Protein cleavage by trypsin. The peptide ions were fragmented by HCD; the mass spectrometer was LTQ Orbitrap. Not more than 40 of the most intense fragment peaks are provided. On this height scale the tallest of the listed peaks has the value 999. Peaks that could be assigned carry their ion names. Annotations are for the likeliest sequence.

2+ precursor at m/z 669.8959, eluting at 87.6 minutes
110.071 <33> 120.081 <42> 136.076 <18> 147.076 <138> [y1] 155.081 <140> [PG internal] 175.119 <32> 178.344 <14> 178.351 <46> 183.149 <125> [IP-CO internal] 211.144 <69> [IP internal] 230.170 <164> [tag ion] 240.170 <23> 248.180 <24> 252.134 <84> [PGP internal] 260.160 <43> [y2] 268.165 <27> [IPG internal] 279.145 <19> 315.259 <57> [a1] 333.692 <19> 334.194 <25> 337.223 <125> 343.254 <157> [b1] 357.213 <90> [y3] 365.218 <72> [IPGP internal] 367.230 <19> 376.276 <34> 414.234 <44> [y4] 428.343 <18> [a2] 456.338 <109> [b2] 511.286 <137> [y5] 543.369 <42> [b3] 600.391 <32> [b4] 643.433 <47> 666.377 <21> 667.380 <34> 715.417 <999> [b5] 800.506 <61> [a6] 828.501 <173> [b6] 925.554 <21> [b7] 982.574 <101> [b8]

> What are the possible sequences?
* [TMT6plex]-LISGDIPGPLQ (confidence 0.99)